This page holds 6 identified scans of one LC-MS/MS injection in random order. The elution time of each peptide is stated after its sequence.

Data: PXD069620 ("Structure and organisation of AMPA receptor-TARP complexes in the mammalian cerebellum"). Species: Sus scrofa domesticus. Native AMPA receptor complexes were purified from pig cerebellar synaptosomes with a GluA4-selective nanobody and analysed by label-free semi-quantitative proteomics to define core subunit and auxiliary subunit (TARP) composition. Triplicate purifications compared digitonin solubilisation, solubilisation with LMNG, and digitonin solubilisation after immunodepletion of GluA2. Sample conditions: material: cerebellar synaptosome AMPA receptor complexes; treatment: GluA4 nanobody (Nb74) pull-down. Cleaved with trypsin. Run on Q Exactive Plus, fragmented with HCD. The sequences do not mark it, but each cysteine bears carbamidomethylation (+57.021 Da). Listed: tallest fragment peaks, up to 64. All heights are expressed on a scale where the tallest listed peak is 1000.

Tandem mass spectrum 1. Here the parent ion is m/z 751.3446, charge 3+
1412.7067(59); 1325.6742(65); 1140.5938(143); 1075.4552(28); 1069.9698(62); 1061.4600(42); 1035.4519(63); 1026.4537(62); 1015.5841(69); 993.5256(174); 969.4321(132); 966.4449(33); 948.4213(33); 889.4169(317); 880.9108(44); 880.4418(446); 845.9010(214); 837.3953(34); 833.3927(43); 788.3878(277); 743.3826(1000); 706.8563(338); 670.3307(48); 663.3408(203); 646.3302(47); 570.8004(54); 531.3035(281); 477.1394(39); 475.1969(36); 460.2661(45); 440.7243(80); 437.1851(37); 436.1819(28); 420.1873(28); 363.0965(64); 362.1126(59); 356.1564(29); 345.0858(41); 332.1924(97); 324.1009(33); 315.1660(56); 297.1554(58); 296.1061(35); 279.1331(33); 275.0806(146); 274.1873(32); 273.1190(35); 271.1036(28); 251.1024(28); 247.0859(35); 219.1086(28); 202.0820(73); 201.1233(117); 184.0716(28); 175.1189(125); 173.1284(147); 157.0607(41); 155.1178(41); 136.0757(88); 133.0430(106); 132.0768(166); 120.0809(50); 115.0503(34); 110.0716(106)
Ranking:
1. LSNCSDYSGQFLHPDAWVR	high
Fragment matches:
1412.7067(59) = y12; 1325.6742(65) = y11; 1140.5938(143) = y9; 1075.4552(28) = ?; 1069.9698(62) = y18²⁺; 1061.4600(42) = y18-NH3²⁺; 1035.4519(63) = ?; 1026.4537(62) = y17²⁺; 1015.5841(69) = ?; 993.5256(174) = y8; 969.4321(132) = y16²⁺; 966.4449(33) = ?; 948.4213(33) = ?; 889.4169(317) = y15²⁺; 880.9108(44) = y15-NH3²⁺; 880.4418(446) = y7; 845.9010(214) = y14²⁺; 837.3953(34) = y14-NH3²⁺; 833.3927(43) = ?; 788.3878(277) = y13²⁺; 743.3826(1000) = y6; 706.8563(338) = y12²⁺; 670.3307(48) = ?; 663.3408(203) = y11²⁺; 646.3302(47) = y5; 570.8004(54) = y9²⁺; 531.3035(281) = y4; 477.1394(39) = internal NCSD; 475.1969(36) = b4; 460.2661(45) = y3; 440.7243(80) = y7²⁺; 437.1851(37) = ?; 436.1819(28) = internal YSGQ; 420.1873(28) = internal SGQF; 363.0965(64) = internal CSD; 362.1126(59) = internal SNC; 356.1564(29) = ?; 345.0858(41) = internal CSD-H2O; 332.1924(97) = ?; 324.1009(33) = ?; 315.1660(56) = b3; 297.1554(58) = b3-H2O; 296.1061(35) = ?; 279.1331(33) = ?; 275.0806(146) = internal NC; 274.1873(32) = y2; 273.1190(35) = internal SGQ; 271.1036(28) = ?; 251.1024(28) = internal YS; 247.0859(35) = internal NC-CO; 219.1086(28) = ?; 202.0820(73) = internal SN; 201.1233(117) = b2; 184.0716(28) = internal SN-H2O; 175.1189(125) = y1; 173.1284(147) = a2; 157.0607(41) = ?; 155.1178(41) = ?; 136.0757(88) = Imm-Y; 133.0430(106) = Imm-C(cam); 132.0768(166) = ?; 120.0809(50) = Imm-F; 115.0503(34) = ?; 110.0716(106) = Imm-H
Eluted at 70.6 min

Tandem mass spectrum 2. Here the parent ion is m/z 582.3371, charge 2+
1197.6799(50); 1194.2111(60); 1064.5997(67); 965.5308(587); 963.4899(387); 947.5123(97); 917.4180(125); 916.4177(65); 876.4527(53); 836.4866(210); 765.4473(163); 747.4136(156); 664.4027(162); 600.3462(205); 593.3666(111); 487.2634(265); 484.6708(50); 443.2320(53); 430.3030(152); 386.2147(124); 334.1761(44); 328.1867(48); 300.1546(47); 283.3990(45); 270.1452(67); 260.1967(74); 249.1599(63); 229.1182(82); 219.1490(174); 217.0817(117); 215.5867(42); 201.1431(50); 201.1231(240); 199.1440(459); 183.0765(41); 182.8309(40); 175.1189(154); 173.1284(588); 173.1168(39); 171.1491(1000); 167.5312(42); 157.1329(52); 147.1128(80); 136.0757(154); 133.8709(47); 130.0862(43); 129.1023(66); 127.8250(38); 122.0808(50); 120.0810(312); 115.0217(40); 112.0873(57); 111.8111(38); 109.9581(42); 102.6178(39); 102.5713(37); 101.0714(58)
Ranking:
1. VVEATAYGLIK	high
Fragment matches:
1197.6799(50) = ?; 1194.2111(60) = ?; 1064.5997(67) = y10; 965.5308(587) = y9; 963.4899(387) = ?; 947.5123(97) = y9-H2O; 917.4180(125) = ?; 916.4177(65) = ?; 876.4527(53) = ?; 836.4866(210) = y8; 765.4473(163) = y7; 747.4136(156) = ?; 664.4027(162) = y6; 600.3462(205) = ?; 593.3666(111) = y5; 487.2634(265) = ?; 484.6708(50) = ?; 443.2320(53) = ?; 430.3030(152) = y4; 386.2147(124) = ?; 334.1761(44) = internal YGL; 328.1867(48) = b3; 300.1546(47) = internal VEA; 283.3990(45) = ?; 270.1452(67) = ?; 260.1967(74) = y2; 249.1599(63) = ?; 229.1182(82) = internal VE; 219.1490(174) = ?; 217.0817(117) = ?; 215.5867(42) = ?; 201.1431(50) = ?; 201.1231(240) = internal VE-CO; 199.1440(459) = b2; 183.0765(41) = ?; 182.8309(40) = ?; 175.1189(154) = ?; 173.1284(588) = ?; 173.1168(39) = ?; 171.1491(1000) = a2; 167.5312(42) = ?; 157.1329(52) = ?; 147.1128(80) = y1; 136.0757(154) = Imm-Y; 133.8709(47) = ?; 130.0862(43) = y1-NH3; 129.1023(66) = y1-H2O; 127.8250(38) = ?; 122.0808(50) = ?; 120.0810(312) = ?; 115.0217(40) = ?; 112.0873(57) = ?; 111.8111(38) = ?; 109.9581(42) = ?; 102.6178(39) = ?; 102.5713(37) = ?; 101.0714(58) = ?
Eluted at 58.3 min

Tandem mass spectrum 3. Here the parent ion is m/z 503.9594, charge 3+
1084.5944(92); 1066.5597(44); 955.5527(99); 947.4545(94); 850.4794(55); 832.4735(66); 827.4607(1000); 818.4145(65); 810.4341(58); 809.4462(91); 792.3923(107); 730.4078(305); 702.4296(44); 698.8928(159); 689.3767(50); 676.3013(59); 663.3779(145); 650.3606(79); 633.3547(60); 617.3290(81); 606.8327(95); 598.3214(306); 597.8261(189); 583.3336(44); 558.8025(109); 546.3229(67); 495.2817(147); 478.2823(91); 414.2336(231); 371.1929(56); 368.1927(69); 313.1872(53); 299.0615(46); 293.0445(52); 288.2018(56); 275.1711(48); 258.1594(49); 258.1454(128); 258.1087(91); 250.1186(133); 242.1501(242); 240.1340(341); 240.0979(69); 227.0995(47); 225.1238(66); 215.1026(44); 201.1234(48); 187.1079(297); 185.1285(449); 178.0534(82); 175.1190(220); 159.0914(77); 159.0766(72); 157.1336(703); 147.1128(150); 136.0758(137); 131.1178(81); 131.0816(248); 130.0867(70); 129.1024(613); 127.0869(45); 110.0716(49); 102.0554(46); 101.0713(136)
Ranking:
1. LALQEKPPSGTLQK	high
Fragment matches:
1084.5944(92) = y10; 1066.5597(44) = ?; 955.5527(99) = y9; 947.4545(94) = ?; 850.4794(55) = ?; 832.4735(66) = ?; 827.4607(1000) = y8; 818.4145(65) = ?; 810.4341(58) = y8-NH3; 809.4462(91) = y8-H2O; 792.3923(107) = ?; 730.4078(305) = y7; 702.4296(44) = ?; 698.8928(159) = y13²⁺; 689.3767(50) = ?; 676.3013(59) = ?; 663.3779(145) = y12²⁺; 650.3606(79) = ?; 633.3547(60) = y6; 617.3290(81) = ?; 606.8327(95) = y11²⁺; 598.3214(306) = y11-NH3²⁺; 597.8261(189) = y11-H2O²⁺; 583.3336(44) = ?; 558.8025(109) = ?; 546.3229(67) = y5; 495.2817(147) = ?; 478.2823(91) = y9²⁺; 414.2336(231) = y8²⁺; 371.1929(56) = internal LQE; 368.1927(69) = ?; 313.1872(53) = internal ALQ; 299.0615(46) = ?; 293.0445(52) = ?; 288.2018(56) = ?; 275.1711(48) = y2; 258.1594(49) = ?; 258.1454(128) = y2-NH3; 258.1087(91) = internal QE; 250.1186(133) = ?; 242.1501(242) = internal LQ; 240.1340(341) = ?; 240.0979(69) = internal QE-H2O; 227.0995(47) = ?; 225.1238(66) = ?; 215.1026(44) = ?; 201.1234(48) = ?; 187.1079(297) = ?; 185.1285(449) = b2; 178.0534(82) = ?; 175.1190(220) = ?; 159.0914(77) = ?; 159.0766(72) = internal GT; 157.1336(703) = a2; 147.1128(150) = y1; 136.0758(137) = ?; 131.1178(81) = ?; 131.0816(248) = internal GT-CO; 130.0867(70) = y1-NH3; 129.1024(613) = y1-H2O; 127.0869(45) = ?; 110.0716(49) = ?; 102.0554(46) = Imm-E; 101.0713(136) = Imm-Q
Eluted at 37.4 min

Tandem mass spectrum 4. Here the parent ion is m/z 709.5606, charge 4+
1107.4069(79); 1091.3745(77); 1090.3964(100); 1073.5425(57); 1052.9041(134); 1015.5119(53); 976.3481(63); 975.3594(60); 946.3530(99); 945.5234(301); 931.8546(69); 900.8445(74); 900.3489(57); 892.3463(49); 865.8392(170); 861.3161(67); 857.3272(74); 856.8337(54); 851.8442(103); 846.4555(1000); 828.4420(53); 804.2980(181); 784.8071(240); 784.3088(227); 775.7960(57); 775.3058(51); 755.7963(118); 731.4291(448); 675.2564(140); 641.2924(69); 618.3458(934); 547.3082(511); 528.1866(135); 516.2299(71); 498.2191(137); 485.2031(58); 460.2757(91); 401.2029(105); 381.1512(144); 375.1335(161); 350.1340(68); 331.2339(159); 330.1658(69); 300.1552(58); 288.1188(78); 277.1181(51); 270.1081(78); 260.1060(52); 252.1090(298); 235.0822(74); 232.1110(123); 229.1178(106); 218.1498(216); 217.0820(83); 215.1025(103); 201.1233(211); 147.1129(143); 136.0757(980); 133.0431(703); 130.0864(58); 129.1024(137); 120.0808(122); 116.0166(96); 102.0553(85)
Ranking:
1. NHEM[Oxidation]FEGNDKYEGYCVDLASEIAK	high
Fragment matches:
1107.4069(79) = ?; 1091.3745(77) = ?; 1090.3964(100) = b9; 1073.5425(57) = ?; 1052.9041(134) = b17²⁺; 1015.5119(53) = ?; 976.3481(63) = ?; 975.3594(60) = b8; 946.3530(99) = ?; 945.5234(301) = y9; 931.8546(69) = ?; 900.8445(74) = ?; 900.3489(57) = ?; 892.3463(49) = ?; 865.8392(170) = b14²⁺; 861.3161(67) = b7; 857.3272(74) = b14-NH3²⁺; 856.8337(54) = b14-H2O²⁺; 851.8442(103) = ?; 846.4555(1000) = y8; 828.4420(53) = y8-H2O; 804.2980(181) = b6; 784.8071(240) = b13²⁺ iso1; 784.3088(227) = b13²⁺; 775.7960(57) = b13-NH3²⁺; 775.3058(51) = b13-H2O²⁺; 755.7963(118) = b12²⁺; 731.4291(448) = y7; 675.2564(140) = b5; 641.2924(69) = ?; 618.3458(934) = y6; 547.3082(511) = y5; 528.1866(135) = b4; 516.2299(71) = ?; 498.2191(137) = ?; 485.2031(58) = ?; 460.2757(91) = y4; 401.2029(105) = internal LASE; 381.1512(144) = b3; 375.1335(161) = internal CVD; 350.1340(68) = internal YEG; 331.2339(159) = y3; 330.1658(69) = internal SEI; 300.1552(58) = internal DLA; 288.1188(78) = internal ASE; 277.1181(51) = internal FE; 270.1081(78) = internal ASE-H2O; 260.1060(52) = internal CV; 252.1090(298) = b2; 235.0822(74) = b2-NH3; 232.1110(123) = internal CV-CO; 229.1178(106) = internal DL; 218.1498(216) = y2; 217.0820(83) = internal SE; 215.1025(103) = internal VD; 201.1233(211) = y2-NH3; 147.1129(143) = y1; 136.0757(980) = Imm-Y; 133.0431(703) = Imm-C(cam); 130.0864(58) = y1-NH3; 129.1024(137) = y1-H2O; 120.0808(122) = Imm-F; 116.0166(96) = ?; 102.0553(85) = Imm-E
Eluted at 68.8 min

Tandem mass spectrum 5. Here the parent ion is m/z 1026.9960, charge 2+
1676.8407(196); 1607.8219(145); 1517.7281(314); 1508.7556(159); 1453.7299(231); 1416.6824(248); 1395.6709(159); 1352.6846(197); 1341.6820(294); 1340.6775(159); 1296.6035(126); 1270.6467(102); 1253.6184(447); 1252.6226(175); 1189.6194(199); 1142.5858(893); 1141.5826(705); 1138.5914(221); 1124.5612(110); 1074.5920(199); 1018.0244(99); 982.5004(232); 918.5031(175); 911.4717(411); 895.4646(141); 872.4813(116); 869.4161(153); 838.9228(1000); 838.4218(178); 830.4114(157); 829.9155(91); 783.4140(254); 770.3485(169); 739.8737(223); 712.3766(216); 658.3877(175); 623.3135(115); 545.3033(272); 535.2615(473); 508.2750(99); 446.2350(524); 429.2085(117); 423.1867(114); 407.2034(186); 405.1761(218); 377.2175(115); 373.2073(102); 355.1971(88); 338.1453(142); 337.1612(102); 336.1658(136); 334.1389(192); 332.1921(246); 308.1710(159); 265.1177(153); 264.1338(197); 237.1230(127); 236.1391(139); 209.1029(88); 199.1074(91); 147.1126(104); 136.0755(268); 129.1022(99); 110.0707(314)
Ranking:
1. YTSALTYDGVLVM[Oxidation]AETFR	high
Fragment matches:
1676.8407(196) = ?; 1607.8219(145) = ?; 1517.7281(314) = y13; 1508.7556(159) = ?; 1453.7299(231) = y13-CH4SO; 1416.6824(248) = y12; 1395.6709(159) = ?; 1352.6846(197) = y12-CH4SO; 1341.6820(294) = ?; 1340.6775(159) = ?; 1296.6035(126) = ?; 1270.6467(102) = ?; 1253.6184(447) = y11; 1252.6226(175) = ?; 1189.6194(199) = y11-CH4SO; 1142.5858(893) = ?; 1141.5826(705) = ?; 1138.5914(221) = y10; 1124.5612(110) = ?; 1074.5920(199) = y10-CH4SO; 1018.0244(99) = ?; 982.5004(232) = y8; 918.5031(175) = y8-CH4SO; 911.4717(411) = ?; 895.4646(141) = ?; 872.4813(116) = ?; 869.4161(153) = y7; 838.9228(1000) = ?; 838.4218(178) = ?; 830.4114(157) = ?; 829.9155(91) = ?; 783.4140(254) = ?; 770.3485(169) = y6; 739.8737(223) = ?; 712.3766(216) = ?; 658.3877(175) = ?; 623.3135(115) = y5; 545.3033(272) = ?; 535.2615(473) = ?; 508.2750(99) = ?; 446.2350(524) = ?; 429.2085(117) = ?; 423.1867(114) = b4; 407.2034(186) = ?; 405.1761(218) = b4-H2O; 377.2175(115) = ?; 373.2073(102) = internal TSAL; 355.1971(88) = ?; 338.1453(142) = ?; 337.1612(102) = ?; 336.1658(136) = ?; 334.1389(192) = b3-H2O; 332.1921(246) = ?; 308.1710(159) = ?; 265.1177(153) = b2; 264.1338(197) = ?; 237.1230(127) = a2; 236.1391(139) = ?; 209.1029(88) = ?; 199.1074(91) = ?; 147.1126(104) = ?; 136.0755(268) = Imm-Y; 129.1022(99) = ?; 110.0707(314) = ?
Eluted at 73.4 min

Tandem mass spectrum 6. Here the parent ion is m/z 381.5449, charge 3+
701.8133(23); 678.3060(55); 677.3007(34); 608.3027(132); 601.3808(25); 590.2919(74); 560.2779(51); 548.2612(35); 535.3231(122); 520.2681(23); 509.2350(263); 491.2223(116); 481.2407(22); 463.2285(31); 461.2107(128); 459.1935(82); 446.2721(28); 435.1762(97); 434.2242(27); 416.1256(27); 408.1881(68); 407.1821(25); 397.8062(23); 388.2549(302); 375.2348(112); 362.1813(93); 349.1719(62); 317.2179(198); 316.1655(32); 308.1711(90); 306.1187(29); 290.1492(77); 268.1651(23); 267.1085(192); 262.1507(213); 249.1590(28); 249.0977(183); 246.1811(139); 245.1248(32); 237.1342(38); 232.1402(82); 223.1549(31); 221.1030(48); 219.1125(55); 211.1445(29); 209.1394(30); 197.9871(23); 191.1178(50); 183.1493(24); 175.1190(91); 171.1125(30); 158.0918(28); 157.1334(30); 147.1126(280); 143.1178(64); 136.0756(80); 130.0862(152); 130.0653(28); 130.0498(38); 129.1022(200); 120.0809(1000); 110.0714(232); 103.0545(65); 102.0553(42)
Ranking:
1. EHLEVFAAVK	high
Fragment matches:
701.8133(23) = ?; 678.3060(55) = ?; 677.3007(34) = ?; 608.3027(132) = b5; 601.3808(25) = ?; 590.2919(74) = b5-H2O; 560.2779(51) = ?; 548.2612(35) = ?; 535.3231(122) = y5; 520.2681(23) = ?; 509.2350(263) = b4; 491.2223(116) = b4-H2O; 481.2407(22) = a4; 463.2285(31) = ?; 461.2107(128) = ?; 459.1935(82) = ?; 446.2721(28) = ?; 435.1762(97) = ?; 434.2242(27) = ?; 416.1256(27) = ?; 408.1881(68) = ?; 407.1821(25) = ?; 397.8062(23) = ?; 388.2549(302) = y4; 375.2348(112) = ?; 362.1813(93) = b3-H2O; 349.1719(62) = ?; 317.2179(198) = y3; 316.1655(32) = ?; 308.1711(90) = ?; 306.1187(29) = ?; 290.1492(77) = internal FAA; 268.1651(23) = y5²⁺; 267.1085(192) = b2; 262.1507(213) = ?; 249.1590(28) = ?; 249.0977(183) = b2-H2O; 246.1811(139) = y2; 245.1248(32) = ?; 237.1342(38) = ?; 232.1402(82) = ?; 223.1549(31) = ?; 221.1030(48) = ?; 219.1125(55) = internal FA; 211.1445(29) = ?; 209.1394(30) = ?; 197.9871(23) = ?; 191.1178(50) = internal FA-CO; 183.1493(24) = ?; 175.1190(91) = ?; 171.1125(30) = internal AV; 158.0918(28) = ?; 157.1334(30) = ?; 147.1126(280) = y1; 143.1178(64) = internal AV-CO; 136.0756(80) = ?; 130.0862(152) = y1-NH3; 130.0653(28) = ?; 130.0498(38) = ?; 129.1022(200) = y1-H2O; 120.0809(1000) = Imm-F; 110.0714(232) = Imm-H; 103.0545(65) = ?; 102.0553(42) = a1
Eluted at 53.2 min